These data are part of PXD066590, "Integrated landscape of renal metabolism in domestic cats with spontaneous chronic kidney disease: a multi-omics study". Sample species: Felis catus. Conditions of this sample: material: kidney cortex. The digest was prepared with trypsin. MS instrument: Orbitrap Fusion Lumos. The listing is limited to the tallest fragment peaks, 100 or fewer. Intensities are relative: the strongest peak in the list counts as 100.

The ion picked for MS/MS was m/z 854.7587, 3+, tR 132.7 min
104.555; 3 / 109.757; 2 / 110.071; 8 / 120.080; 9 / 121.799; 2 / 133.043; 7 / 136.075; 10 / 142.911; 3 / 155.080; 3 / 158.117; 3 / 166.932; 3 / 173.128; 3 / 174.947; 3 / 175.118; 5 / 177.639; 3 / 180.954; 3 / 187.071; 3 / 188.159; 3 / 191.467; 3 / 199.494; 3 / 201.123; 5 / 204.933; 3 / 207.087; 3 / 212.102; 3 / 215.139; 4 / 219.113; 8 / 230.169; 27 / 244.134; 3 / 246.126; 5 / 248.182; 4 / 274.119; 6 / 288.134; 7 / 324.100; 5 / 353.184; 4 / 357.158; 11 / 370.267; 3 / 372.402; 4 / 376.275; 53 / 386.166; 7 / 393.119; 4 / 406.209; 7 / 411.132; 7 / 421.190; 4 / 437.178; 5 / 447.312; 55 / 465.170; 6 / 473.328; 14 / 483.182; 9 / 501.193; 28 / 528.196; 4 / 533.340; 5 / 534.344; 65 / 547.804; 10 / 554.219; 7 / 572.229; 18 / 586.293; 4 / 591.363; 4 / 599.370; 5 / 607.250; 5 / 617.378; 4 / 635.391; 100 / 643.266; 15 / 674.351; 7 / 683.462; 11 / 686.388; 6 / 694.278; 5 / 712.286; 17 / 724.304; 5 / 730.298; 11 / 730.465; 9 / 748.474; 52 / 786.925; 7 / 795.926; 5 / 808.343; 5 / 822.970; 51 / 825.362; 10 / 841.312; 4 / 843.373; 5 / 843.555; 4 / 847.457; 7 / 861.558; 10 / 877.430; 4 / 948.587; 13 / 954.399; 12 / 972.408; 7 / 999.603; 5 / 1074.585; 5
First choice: FASYC(+57.02)LTEPGSGSDAASLLTSAK(+229.16) 0.90
Formula: C108[13C]4H177N26[15N]O39S; Calculated monoisotopic mass: 2561.2522 Da; Precursor error: +0.8 ppm; Share of listed intensity explained: 62%; Bond coverage: 10 of 22; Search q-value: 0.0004; Taxon: Felis catus; Precursor neutral mass: 2561.254 Da; Residues whose order the peaks leave open: F1-A2, S3-T7, P9-A16
Fragment ions: 376.275 y1; 447.312 y2; 534.344 y3; 635.391 y4; 748.474 y5; 861.558 y6; 948.587 y7; 795.926 y15^2; 219.113 b2; 843.373 b7; 972.408 b8; 617.378 y4-18; 730.465 y5-18; 843.555 y6-18; 786.925 y15-18^2; 288.134 b3-18; 724.304 b6-18; 825.362 b7-18; 954.399 b8-18; 155.080 internal PG; 173.128 internal SL-28; 187.071 internal DA; 201.123 internal SL; 215.139 internal LT; 246.126 internal C(+57.02)L-28; 274.119 internal C(+57.02)L; 324.100 internal YC(+57.02); 386.166 internal PGSGS; 393.119 internal SYC(+57.02)-18; 411.132 internal SYC(+57.02); 501.193 internal PGSGSD; 120.080 immonium F; 133.043 immonium C(cam); 136.075 immonium Y; 230.169 cleaved tag